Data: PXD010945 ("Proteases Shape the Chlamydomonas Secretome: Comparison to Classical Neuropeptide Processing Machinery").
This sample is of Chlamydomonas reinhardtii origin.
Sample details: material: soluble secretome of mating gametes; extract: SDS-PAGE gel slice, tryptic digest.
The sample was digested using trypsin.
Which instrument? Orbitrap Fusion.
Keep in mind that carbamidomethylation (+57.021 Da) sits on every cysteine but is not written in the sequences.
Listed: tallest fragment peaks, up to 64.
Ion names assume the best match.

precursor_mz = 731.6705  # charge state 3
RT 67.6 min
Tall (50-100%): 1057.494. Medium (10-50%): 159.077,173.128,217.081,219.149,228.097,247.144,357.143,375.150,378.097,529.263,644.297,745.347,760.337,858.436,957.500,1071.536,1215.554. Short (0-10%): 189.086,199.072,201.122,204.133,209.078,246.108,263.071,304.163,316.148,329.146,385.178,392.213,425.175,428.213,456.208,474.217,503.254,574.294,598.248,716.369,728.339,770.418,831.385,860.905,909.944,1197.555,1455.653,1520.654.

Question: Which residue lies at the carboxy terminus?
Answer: Lysine, i.e. K.

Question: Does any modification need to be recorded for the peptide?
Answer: Yes, as follows: oxidation on M9.

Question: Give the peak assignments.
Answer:
y2+ +GK 204.133
y4+ +ST 392.213
y5+ +H 529.263
y6+ +D 644.297
y7+ +T 745.347
y8+ +L 858.436
y9+ +V 957.500
y10+ +N 1071.536
y14++ 760.337
b2+ +TG 159.077
b3+ +S 246.108
b4+ +E 375.150
b5+ +V 474.217
y14-CH4SO++ 728.339
b3-H2O+ 228.097
b4-H2O+ 357.143
b5-H2O+ 456.208
int(VT-CO) 173.128
int(ST) 189.086
int(SE-H2O) 199.072
int(VT) 201.122
int(SE) 217.081
int(DM(+15.99)) 263.071
int(SEV) 316.148
int(DM(+15.99)D) 378.097

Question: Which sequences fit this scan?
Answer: TGSEVTVDM(+15.99)DANVLTDHSTGK, probability 0.99

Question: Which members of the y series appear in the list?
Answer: y2, y4, y5, y6, y7, y8, y9, y10 and y14.

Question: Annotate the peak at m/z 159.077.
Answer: m/z: 159.077 | Ion: b2+ | Description: the first 2 residues (TG), charge 1+

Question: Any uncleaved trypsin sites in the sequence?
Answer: The peptide contains none.